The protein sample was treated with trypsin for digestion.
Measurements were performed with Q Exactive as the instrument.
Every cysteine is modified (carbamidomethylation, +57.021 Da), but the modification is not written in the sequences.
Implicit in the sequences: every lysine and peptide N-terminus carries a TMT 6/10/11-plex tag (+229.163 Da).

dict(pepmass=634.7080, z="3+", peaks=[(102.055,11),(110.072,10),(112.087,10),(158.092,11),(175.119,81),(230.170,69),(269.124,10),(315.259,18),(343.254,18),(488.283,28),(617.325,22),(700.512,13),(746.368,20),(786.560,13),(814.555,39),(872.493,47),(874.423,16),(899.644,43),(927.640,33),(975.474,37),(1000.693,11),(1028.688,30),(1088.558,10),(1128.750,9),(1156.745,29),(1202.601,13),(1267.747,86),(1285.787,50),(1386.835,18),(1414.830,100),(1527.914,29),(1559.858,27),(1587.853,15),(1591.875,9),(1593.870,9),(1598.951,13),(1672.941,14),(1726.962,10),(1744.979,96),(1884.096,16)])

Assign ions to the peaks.
y1 +R (175.119) | y4 +LAE (488.283) | y5 +E (617.325) | y6 +E (746.368) | y7 +Q (874.423) | y8 +T (975.474) | y9 +L (1088.558) | y10 +N (1202.601) | y11 +K (1559.858) | b1 +I (343.254) | b2 +K (700.512) | b3 +N (814.555) | b4 +L (927.640) | b5 +T (1028.688) | b6 +Q (1156.745) | b7 +E (1285.787) | b8 +E (1414.830) | b9 +L (1527.914) | b10 +A (1598.951) | y1-NH3 (158.092) | a1 (315.259) | a3 (786.560) | a4 (899.644) | a5 (1000.693) | a6 (1128.750) | a8 (1386.835) | imm E (102.055) | imm R-NH3 (112.087) | intact tag (230.170)

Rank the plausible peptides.
#1 IKNLTQEELAER [0.99]

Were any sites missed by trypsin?
Yes, 1: after K2.

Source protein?
Helix-turn-helix domain-containing protein (GAY51_10980, A0A6B1RH22), residues 13 to 24 (shared; other genes: 2).